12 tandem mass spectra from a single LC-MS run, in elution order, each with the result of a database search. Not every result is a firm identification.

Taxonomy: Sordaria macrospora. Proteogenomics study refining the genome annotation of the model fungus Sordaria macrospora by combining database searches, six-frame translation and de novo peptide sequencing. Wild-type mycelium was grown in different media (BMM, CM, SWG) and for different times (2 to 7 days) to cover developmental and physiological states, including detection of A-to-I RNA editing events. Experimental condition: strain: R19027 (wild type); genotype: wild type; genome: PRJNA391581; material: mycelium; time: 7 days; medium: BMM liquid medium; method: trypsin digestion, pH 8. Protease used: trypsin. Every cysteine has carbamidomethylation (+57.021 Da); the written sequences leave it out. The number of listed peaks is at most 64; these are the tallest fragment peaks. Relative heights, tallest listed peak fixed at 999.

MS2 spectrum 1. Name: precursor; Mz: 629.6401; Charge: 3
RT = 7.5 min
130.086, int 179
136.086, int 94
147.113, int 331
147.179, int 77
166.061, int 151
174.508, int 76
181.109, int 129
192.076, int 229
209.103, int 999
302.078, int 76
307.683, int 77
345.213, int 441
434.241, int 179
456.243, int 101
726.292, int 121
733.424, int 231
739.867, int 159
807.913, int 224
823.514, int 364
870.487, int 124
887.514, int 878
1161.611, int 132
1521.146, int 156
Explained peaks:
| m/z | ion |
|---|---|
| 147.113 | y(1)+ |
| 345.213 | y(3)+ |
| 733.424 | y(6)+ |
| 870.487 | y(7)+ |
| 1161.611 | y(10)+ |
| 209.103 | b(2)+ |
| 726.292 | b(6)+ |
| 130.086 | y(1)-NH3+ |
| 456.243 | y(4)-NH3+ |
| 181.109 | a(2)+ |
Putative peptide: AHM(ox)QQNPGHHLFQPTK (strong, 90%)
Modifications: oxidation on M3
Share of listed intensity explained: 50%
Observed mass: 1885.898 Da

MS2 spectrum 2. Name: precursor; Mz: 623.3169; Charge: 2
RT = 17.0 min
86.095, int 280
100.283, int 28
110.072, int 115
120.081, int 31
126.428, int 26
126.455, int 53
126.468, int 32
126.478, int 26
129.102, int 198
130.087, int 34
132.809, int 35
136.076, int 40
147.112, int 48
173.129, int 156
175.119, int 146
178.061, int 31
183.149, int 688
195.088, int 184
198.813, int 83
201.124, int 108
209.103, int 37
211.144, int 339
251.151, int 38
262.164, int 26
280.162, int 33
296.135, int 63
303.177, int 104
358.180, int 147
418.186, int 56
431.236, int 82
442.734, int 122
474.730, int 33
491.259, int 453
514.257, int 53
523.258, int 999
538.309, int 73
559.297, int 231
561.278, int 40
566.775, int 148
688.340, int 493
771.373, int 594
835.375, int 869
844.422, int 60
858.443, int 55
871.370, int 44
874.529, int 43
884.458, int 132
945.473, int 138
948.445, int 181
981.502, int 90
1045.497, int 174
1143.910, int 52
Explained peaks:
| m/z | ion |
|---|---|
| 175.119 | y(1)+ |
| 303.177 | y(2)+ |
| 431.236 | y(3)+ |
| 559.297 | y(4)+ |
| 688.340 | y(5)+ |
| 835.375 | y(6)+ |
| 418.186 | y(6)++ |
| 948.445 | y(7)+ |
| 474.730 | y(7)++ |
| 1045.497 | y(8)+ |
| 523.258 | y(8)++ |
| 566.775 | y(9)++ |
| 201.124 | b(2)+ |
| 771.373 | y(6)-CH4SO+ |
| 884.458 | y(7)-CH4SO+ |
| 442.734 | y(7)-CH4SO++ |
| 491.259 | y(8)-CH4SO++ |
| 514.257 | y(8)-H2O++ |
| 280.162 | b(3)-H2O+ |
| 173.129 | a(2)+ |
| 183.149 | int(PI-CO) |
| 211.144 | int(PI) |
| 358.180 | int(PIM(ox)) |
| 86.095 | imm. L/I |
Putative peptide: LSPIM(ox)EQQQR (very strong, 99%)
Modifications: oxidation on M5
Share of listed intensity explained: 79%
Observed mass: 1244.619 Da

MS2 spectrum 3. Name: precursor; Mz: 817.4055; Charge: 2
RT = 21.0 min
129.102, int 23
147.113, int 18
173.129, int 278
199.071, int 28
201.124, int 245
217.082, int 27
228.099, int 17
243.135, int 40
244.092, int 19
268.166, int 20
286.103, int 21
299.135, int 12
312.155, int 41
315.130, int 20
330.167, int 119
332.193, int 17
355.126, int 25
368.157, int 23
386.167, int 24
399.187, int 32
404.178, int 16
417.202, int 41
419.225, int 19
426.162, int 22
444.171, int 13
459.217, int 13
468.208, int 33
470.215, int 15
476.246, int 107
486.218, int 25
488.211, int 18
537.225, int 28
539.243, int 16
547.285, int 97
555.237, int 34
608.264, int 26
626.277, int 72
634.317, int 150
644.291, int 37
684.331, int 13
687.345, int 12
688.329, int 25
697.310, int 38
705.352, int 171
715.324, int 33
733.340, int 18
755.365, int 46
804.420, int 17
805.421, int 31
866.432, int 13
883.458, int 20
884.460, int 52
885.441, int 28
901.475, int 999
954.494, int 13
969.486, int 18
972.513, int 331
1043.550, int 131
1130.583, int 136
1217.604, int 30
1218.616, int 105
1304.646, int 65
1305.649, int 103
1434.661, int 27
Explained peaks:
| m/z | ion |
|---|---|
| 147.113 | y(1)+ |
| 332.193 | y(3)+ |
| 419.225 | y(4)+ |
| 476.246 | y(5)+ |
| 547.285 | y(6)+ |
| 634.317 | y(7)+ |
| 705.352 | y(8)+ |
| 804.420 | y(9)+ |
| 901.475 | y(10)+ |
| 972.513 | y(11)+ |
| 1043.550 | y(12)+ |
| 1130.583 | y(13)+ |
| 1217.604 | y(14)+ |
| 1304.646 | y(15)+ |
| 201.124 | b(2)+ |
| 330.167 | b(3)+ |
| 417.202 | b(4)+ |
| 733.340 | b(8)+ |
| 129.102 | y(1)-H2O+ |
| 459.217 | y(5)-NH3+ |
| 687.345 | y(8)-H2O+ |
| 688.329 | y(8)-NH3+ |
| 883.458 | y(10)-H2O+ |
| 954.494 | y(11)-H2O+ |
| 312.155 | b(3)-H2O+ |
| 399.187 | b(4)-H2O+ |
| 486.218 | b(5)-H2O+ |
| 644.291 | b(7)-H2O+ |
| 715.324 | b(8)-H2O+ |
| 173.129 | a(2)+ |
| 199.071 | int(ES-H2O) |
| 217.082 | int(ES) |
| 243.135 | int(LE) |
| 268.166 | int(APV) |
| 1305.649 | y(15)+ 13C |
Putative peptide: SLESSSAAPVASAGSNAK (very strong, 99%)
Modifications: none
Share of listed intensity explained: 81%
Observed mass: 1632.796 Da

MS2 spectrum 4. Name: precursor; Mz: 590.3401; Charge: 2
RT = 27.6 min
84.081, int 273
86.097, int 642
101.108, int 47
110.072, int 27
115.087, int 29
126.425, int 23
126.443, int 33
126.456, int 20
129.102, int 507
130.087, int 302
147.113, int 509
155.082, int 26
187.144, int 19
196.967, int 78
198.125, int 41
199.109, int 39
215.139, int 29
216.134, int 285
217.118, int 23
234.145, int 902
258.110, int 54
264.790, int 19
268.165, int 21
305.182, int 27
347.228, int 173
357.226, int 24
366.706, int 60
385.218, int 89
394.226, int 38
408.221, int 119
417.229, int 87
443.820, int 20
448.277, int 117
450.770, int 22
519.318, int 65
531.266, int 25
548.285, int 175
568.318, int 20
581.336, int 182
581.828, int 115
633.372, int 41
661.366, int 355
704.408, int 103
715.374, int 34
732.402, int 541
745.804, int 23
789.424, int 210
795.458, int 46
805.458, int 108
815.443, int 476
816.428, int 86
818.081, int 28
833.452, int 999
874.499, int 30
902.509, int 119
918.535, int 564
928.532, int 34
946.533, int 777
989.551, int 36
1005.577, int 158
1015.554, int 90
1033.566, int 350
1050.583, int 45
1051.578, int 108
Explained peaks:
| m/z | ion |
|---|---|
| 147.113 | y(1)+ |
| 234.145 | y(2)+ |
| 347.228 | y(3)+ |
| 448.277 | y(4)+ |
| 519.318 | y(5)+ |
| 795.458 | y(7)+ |
| 385.218 | b(3)+ |
| 548.285 | b(4)+ |
| 661.366 | b(5)+ |
| 732.402 | b(6)+ |
| 366.706 | b(6)++ |
| 833.452 | b(7)+ |
| 417.229 | b(7)++ |
| 946.533 | b(8)+ |
| 1033.566 | b(9)+ |
| 129.102 | y(1)-H2O+ |
| 130.087 | y(1)-NH3+ |
| 216.134 | y(2)-H2O+ |
| 217.118 | y(2)-NH3+ |
| 715.374 | b(6)-NH3+ |
| 815.443 | b(7)-H2O+ |
| 816.428 | b(7)-NH3+ |
| 408.221 | b(7)-H2O++ |
| 928.532 | b(8)-H2O+ |
| 1015.554 | b(9)-H2O+ |
| 357.226 | a(3)+ |
| 633.372 | a(5)+ |
| 704.408 | a(6)+ |
| 805.458 | a(7)+ |
| 918.535 | a(8)+ |
| 1005.577 | a(9)+ |
| 581.336 | precursor-H2O++ |
| 581.828 | precursor-NH3++ |
| 187.144 | int(TL-CO) |
| 215.139 | int(TL) |
| 84.081 | imm. K-NH3 |
| 86.097 | imm. L/I |
| 101.108 | imm. K |
Putative peptide: RVEYLATLSK (very strong, 99%)
Modifications: none
Share of listed intensity explained: 89%
Observed mass: 1178.666 Da

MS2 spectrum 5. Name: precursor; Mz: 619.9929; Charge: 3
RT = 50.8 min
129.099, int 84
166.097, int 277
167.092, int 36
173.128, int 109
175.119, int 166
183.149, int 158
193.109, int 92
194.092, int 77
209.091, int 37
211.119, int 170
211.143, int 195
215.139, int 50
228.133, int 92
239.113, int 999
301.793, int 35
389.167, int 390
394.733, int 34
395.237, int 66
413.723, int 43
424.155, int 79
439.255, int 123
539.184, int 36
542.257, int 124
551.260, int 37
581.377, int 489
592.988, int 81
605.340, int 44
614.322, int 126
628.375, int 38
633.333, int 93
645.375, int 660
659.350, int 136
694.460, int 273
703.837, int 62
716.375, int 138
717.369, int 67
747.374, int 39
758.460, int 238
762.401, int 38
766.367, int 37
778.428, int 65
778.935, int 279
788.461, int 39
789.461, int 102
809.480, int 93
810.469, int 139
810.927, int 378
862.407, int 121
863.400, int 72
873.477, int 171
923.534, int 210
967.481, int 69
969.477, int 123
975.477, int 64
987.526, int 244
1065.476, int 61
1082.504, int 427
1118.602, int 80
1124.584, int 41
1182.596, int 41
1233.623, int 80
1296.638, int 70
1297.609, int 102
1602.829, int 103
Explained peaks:
| m/z | ion |
|---|---|
| 175.119 | y(1)+ |
| 645.375 | y(5)+ |
| 758.460 | y(6)+ |
| 873.477 | y(7)+ |
| 987.526 | y(8)+ |
| 1124.584 | y(9)+ |
| 1296.638 | y(11)+ |
| 239.113 | b(2)+ |
| 581.377 | y(5)-CH4SO+ |
| 694.460 | y(6)-CH4SO+ |
| 923.534 | y(8)-CH4SO+ |
| 1602.829 | y(14)-NH3+ |
| 659.350 | b(6)-H2O+ |
| 716.375 | b(7)-H2O+ |
| 967.481 | b(9)-H2O+ |
| 1082.504 | b(10)-H2O+ |
| 211.119 | a(2)+ |
| 614.322 | precursor-NH3+++ |
| 183.149 | int(PL-CO) |
| 211.143 | int(PL) |
| 424.155 | int(DGHN) |
| 439.255 | int(PLID) |
| 633.333 | int(PLIDGH) |
Putative peptide: HTPLIDGHNDLPIM(ox)LR (very strong, 99%)
Modifications: oxidation on M14
Share of listed intensity explained: 58%
Observed mass: 1856.957 Da

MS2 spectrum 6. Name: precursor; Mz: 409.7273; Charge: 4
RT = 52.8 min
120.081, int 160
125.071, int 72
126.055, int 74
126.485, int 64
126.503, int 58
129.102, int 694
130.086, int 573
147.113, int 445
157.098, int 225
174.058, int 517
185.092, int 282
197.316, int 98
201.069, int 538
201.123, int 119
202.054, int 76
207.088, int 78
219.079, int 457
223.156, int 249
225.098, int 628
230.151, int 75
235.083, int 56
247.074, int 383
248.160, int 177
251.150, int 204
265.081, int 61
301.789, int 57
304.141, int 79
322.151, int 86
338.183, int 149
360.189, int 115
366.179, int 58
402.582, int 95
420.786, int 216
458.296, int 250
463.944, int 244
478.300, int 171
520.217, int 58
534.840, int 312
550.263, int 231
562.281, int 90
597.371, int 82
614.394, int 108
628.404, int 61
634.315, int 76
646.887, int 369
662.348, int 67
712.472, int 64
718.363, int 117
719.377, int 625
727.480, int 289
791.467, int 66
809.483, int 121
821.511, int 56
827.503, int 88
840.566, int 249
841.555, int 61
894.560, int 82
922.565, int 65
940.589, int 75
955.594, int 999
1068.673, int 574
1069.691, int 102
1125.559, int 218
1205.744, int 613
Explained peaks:
| m/z | ion |
|---|---|
| 147.113 | y(1)+ |
| 248.160 | y(2)+ |
| 458.296 | y(4)+ |
| 614.394 | y(5)+ |
| 727.480 | y(6)+ |
| 840.566 | y(7)+ |
| 420.786 | y(7)++ |
| 955.594 | y(8)+ |
| 478.300 | y(8)++ |
| 1068.673 | y(9)+ |
| 534.840 | y(9)++ |
| 1205.744 | y(10)+ |
| 402.582 | y(10)+++ |
| 646.887 | y(11)++ |
| 463.944 | y(12)+++ |
| 247.074 | b(2)+ |
| 129.102 | y(1)-H2O+ |
| 130.086 | y(1)-NH3+ |
| 230.151 | y(2)-H2O+ |
| 597.371 | y(5)-NH3+ |
| 219.079 | a(2)+ |
| 157.098 | int(PS-CO) |
| 185.092 | int(PS) |
| 207.088 | int(SH-H2O) |
| 223.156 | int(HI-CO) |
| 225.098 | int(SH) |
| 251.150 | int(HI) |
| 304.141 | int(PSH-H2O) |
| 322.151 | int(PSH) |
| 338.183 | int(SHI) |
| 366.179 | int(HID) |
| 550.263 | int(PSHID) |
Putative peptide: MDPSHIDLLRPLTK (very strong, 99%)
Modifications: none
Share of listed intensity explained: 70%
Observed mass: 1634.880 Da

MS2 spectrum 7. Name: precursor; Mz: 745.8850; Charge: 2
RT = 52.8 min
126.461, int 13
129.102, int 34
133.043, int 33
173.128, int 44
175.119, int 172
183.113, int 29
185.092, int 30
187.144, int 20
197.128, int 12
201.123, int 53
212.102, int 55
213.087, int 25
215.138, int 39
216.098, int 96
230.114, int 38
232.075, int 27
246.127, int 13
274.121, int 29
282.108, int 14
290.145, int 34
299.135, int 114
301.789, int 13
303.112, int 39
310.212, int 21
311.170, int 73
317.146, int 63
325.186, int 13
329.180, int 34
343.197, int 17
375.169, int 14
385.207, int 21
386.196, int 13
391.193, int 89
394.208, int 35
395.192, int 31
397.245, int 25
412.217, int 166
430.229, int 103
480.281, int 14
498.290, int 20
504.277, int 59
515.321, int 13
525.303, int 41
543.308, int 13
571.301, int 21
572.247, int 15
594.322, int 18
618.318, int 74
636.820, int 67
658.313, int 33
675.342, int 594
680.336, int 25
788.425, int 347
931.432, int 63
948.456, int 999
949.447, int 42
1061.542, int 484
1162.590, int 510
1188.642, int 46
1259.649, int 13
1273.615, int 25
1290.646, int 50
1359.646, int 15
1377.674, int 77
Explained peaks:
| m/z | ion |
|---|---|
| 175.119 | y(1)+ |
| 290.145 | y(2)+ |
| 391.193 | y(3)+ |
| 504.277 | y(4)+ |
| 618.318 | y(5)+ |
| 675.342 | y(6)+ |
| 788.425 | y(7)+ |
| 948.456 | y(8)+ |
| 1061.542 | y(9)+ |
| 1162.590 | y(10)+ |
| 1290.646 | y(11)+ |
| 1377.674 | y(12)+ |
| 201.123 | b(2)+ |
| 329.180 | b(3)+ |
| 430.229 | b(4)+ |
| 543.308 | b(5)+ |
| 658.313 | y(6)-NH3+ |
| 931.432 | y(8)-NH3+ |
| 1273.615 | y(11)-NH3+ |
| 636.820 | y(11)-H2O++ |
| 680.336 | y(12)-H2O++ |
| 183.113 | b(2)-H2O+ |
| 311.170 | b(3)-H2O+ |
| 412.217 | b(4)-H2O+ |
| 525.303 | b(5)-H2O+ |
| 173.128 | a(2)+ |
| 515.321 | a(5)+ |
| 187.144 | int(TL-CO) |
| 197.128 | int(TL-H2O) |
| 212.102 | int(QT-H2O) |
| 215.138 | int(TL) |
| 216.098 | int(SQ) |
| 230.114 | int(QT) |
| 246.127 | int(LC-CO) |
| 274.121 | int(LC) |
| 299.135 | int(SQT-H2O) |
| 317.146 | int(SQT) |
| 325.186 | int(QTL-H2O) |
| 343.197 | int(QTL) |
| 375.169 | int(TLC) |
| 133.043 | imm. C(cam) |
Putative peptide: ISQTLCLGNLTDR (very strong, 99%)
Modifications: only the fixed ones
Share of listed intensity explained: 90%
Observed mass: 1489.755 Da

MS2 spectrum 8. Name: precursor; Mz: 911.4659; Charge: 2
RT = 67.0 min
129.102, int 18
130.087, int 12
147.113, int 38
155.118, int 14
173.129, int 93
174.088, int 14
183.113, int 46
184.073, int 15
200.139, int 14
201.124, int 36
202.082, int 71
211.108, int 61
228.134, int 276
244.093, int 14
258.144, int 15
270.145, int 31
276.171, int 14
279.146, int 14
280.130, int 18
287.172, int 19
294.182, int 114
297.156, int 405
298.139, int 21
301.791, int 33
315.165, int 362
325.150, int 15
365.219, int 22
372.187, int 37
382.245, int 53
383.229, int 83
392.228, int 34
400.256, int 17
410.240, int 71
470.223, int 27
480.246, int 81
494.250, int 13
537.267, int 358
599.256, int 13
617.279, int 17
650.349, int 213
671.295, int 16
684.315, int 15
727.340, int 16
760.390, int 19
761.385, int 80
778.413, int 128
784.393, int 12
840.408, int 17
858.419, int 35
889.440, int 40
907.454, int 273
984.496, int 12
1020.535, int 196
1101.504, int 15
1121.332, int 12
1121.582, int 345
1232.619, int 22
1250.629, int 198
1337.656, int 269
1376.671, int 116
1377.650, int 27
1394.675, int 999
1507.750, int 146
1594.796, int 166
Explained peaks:
| m/z | ion |
|---|---|
| 147.113 | y(1)+ |
| 294.182 | y(2)+ |
| 480.246 | y(4)+ |
| 537.267 | y(5)+ |
| 650.349 | y(6)+ |
| 778.413 | y(7)+ |
| 907.454 | y(8)+ |
| 1020.535 | y(9)+ |
| 1121.582 | y(10)+ |
| 1250.629 | y(11)+ |
| 1337.656 | y(12)+ |
| 1394.675 | y(13)+ |
| 1507.750 | y(14)+ |
| 1594.796 | y(15)+ |
| 228.134 | b(2)+ |
| 315.165 | b(3)+ |
| 129.102 | y(1)-H2O+ |
| 130.087 | y(1)-NH3+ |
| 276.171 | y(2)-H2O+ |
| 760.390 | y(7)-H2O+ |
| 761.385 | y(7)-NH3+ |
| 889.440 | y(8)-H2O+ |
| 1232.619 | y(11)-H2O+ |
| 1376.671 | y(13)-H2O+ |
| 1377.650 | y(13)-NH3+ |
| 211.108 | b(2)-NH3+ |
| 297.156 | b(3)-H2O+ |
| 298.139 | b(3)-NH3+ |
| 410.240 | b(4)-H2O+ |
| 684.315 | b(7)-NH3+ |
| 784.393 | b(8)-H2O+ |
| 200.139 | a(2)+ |
| 287.172 | a(3)+ |
| 173.129 | int(SI-CO) |
| 174.088 | int(NS-CO) |
| 183.113 | int(SI-H2O) |
| 184.073 | int(NS-H2O) |
| 201.124 | int(SI) |
| 202.082 | int(NS) |
| 244.093 | int(GGE) |
| 258.144 | int(SIG) |
| 372.187 | int(NSIG) |
Putative peptide: INSIGSETLEQIGGEFK (very strong, 99%)
Modifications: none
Share of listed intensity explained: 91%
Observed mass: 1820.917 Da

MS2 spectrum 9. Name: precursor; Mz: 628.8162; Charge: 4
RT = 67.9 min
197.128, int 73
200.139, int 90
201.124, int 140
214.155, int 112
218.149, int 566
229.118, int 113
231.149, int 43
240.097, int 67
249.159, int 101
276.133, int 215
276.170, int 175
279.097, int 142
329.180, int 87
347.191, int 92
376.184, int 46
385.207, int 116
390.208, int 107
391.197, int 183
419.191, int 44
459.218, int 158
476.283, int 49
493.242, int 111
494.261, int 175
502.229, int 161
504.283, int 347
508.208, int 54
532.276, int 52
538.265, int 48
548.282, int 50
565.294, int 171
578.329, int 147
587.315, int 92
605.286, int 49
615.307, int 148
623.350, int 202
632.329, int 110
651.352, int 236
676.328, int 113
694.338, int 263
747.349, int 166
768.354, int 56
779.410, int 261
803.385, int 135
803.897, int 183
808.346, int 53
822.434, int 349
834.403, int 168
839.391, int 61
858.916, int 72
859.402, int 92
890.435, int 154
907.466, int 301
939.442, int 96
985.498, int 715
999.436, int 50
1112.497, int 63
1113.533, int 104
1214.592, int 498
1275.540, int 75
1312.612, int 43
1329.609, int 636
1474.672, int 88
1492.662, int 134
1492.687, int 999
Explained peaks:
| m/z | ion |
|---|---|
| 218.149 | y(2)+ |
| 347.191 | y(3)+ |
| 494.261 | y(4)+ |
| 565.294 | y(5)+ |
| 694.338 | y(6)+ |
| 822.434 | y(7)+ |
| 985.498 | y(8)+ |
| 1214.592 | y(10)+ |
| 1329.609 | y(11)+ |
| 1492.687 | y(12)+ |
| 803.385 | y(13)++ |
| 276.170 | b(2)+ |
| 391.197 | b(3)+ |
| 504.283 | b(4)+ |
| 651.352 | b(5)+ |
| 779.410 | b(6)+ |
| 390.208 | b(6)++ |
| 907.466 | b(7)+ |
| 200.139 | y(2)-H2O+ |
| 201.124 | y(2)-NH3+ |
| 329.180 | y(3)-H2O+ |
| 548.282 | y(5)-NH3+ |
| 676.328 | y(6)-H2O+ |
| 1312.612 | y(11)-NH3+ |
| 1474.672 | y(12)-H2O+ |
| 858.916 | y(14)-NH3++ |
| 890.435 | b(7)-NH3+ |
| 476.283 | a(4)+ |
| 623.350 | a(5)+ |
| 229.118 | int(DI) |
| 276.133 | int(FQ) |
| 279.097 | int(YD) |
| 376.184 | int(DIF) |
| 419.191 | int(AFEA) |
Putative peptide: FKDIFQQIYDTQYKEAFEAK (very strong, 99%)
Modifications: none
Share of listed intensity explained: 73%
Observed mass: 2511.236 Da

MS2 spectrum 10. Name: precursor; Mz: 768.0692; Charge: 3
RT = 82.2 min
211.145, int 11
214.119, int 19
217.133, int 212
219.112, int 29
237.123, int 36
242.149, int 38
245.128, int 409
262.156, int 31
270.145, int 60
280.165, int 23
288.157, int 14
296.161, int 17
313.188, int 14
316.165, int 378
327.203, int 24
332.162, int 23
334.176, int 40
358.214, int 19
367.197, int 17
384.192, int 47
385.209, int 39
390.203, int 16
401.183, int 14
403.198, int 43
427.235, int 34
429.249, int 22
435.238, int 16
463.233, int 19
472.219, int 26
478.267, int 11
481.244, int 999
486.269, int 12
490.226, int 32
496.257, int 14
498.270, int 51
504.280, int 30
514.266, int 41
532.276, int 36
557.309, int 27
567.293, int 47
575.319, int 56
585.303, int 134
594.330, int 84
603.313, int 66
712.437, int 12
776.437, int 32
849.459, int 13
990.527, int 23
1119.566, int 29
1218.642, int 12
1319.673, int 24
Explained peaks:
| m/z | ion |
|---|---|
| 478.267 | y(4)+ |
| 776.437 | y(7)+ |
| 990.527 | y(9)+ |
| 1119.566 | y(10)+ |
| 1218.642 | y(11)+ |
| 1319.673 | y(12)+ |
| 242.149 | b(3)+ |
| 712.437 | y(7)-CH4SO+ |
Putative peptide: GALIATGDNGITVEDVNAIM(ox)AIK (strong, 90%)
Modifications: oxidation on M20
Share of listed intensity explained: 5%
Observed mass: 2301.186 Da

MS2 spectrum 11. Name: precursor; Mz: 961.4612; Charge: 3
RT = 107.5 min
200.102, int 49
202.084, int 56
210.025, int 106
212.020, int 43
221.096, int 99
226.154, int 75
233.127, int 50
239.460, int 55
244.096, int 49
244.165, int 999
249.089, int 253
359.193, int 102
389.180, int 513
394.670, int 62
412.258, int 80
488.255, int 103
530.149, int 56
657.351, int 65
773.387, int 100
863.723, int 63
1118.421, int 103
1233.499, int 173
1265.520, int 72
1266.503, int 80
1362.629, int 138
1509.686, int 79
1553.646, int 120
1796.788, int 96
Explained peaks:
| m/z | ion |
|---|---|
| 244.165 | y(2)+ |
| 359.193 | y(3)+ |
| 773.387 | y(6)+ |
| 249.089 | b(2)+ |
| 226.154 | y(2)-H2O+ |
| 221.096 | a(2)+ |
| 200.102 | int(AQ) |
| 412.258 | int(AQLV) |
Putative peptide: M(ox)TNEAAQLVITWFKDETDIWDDPK (weak, 60%)
Observed mass: 2881.362 Da

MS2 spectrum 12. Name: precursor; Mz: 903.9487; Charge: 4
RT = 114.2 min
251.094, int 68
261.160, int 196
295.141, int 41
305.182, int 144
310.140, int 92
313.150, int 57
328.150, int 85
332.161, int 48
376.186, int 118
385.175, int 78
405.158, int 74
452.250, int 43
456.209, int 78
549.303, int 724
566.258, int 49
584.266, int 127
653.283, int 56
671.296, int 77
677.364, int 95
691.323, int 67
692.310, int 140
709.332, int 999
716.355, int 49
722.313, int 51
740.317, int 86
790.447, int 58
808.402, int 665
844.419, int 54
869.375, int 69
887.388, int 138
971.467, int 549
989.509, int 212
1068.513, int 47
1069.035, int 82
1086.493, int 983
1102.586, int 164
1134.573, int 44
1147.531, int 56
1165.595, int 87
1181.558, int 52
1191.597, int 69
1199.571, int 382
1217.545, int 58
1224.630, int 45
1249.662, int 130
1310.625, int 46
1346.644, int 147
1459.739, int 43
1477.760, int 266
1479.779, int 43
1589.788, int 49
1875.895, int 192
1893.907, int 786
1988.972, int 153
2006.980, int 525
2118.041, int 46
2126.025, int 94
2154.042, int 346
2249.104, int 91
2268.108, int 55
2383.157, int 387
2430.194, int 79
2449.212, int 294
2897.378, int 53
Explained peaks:
| m/z | ion |
|---|---|
| 305.182 | y(3)+ |
| 452.250 | y(4)+ |
| 549.303 | y(5)+ |
| 709.332 | y(6)+ |
| 808.402 | y(7)+ |
| 971.467 | y(8)+ |
| 1086.493 | y(9)+ |
| 1199.571 | y(10)+ |
| 1346.644 | y(11)+ |
| 1459.739 | y(12)+ |
| 1224.630 | y(21)++ |
| 261.160 | b(2)+ |
| 716.355 | b(7)+ |
| 844.419 | b(9)+ |
| 2154.042 | b(21)+ |
| 691.323 | y(6)-H2O+ |
| 692.310 | y(6)-NH3+ |
| 1181.558 | y(10)-H2O+ |
| 2430.194 | y(21)-H2O+ |
| 1147.531 | b(12)-H2O+ |
| 2006.980 | b(20)-H2O+ |
| 1068.513 | b(21)-H2O++ |
| 2249.104 | b(22)-H2O+ |
| 295.141 | int(PSQ-H2O) |
| 310.140 | int(PTE-H2O) |
| 313.150 | int(PSQ) |
| 328.150 | int(PTE) |
| 332.161 | int(SFP) |
| 376.186 | int(FLD) |
| 405.158 | int(CPF) |
| 456.209 | int(PTEGA) |
| 677.364 | int(PLHTVE) |
Putative peptide: FIPTEGAGASSFPSQPLHTVEIFLDYVCPFSAK (strong, 90%)
Modifications: only the fixed ones
Share of listed intensity explained: 63%
Observed mass: 3611.766 Da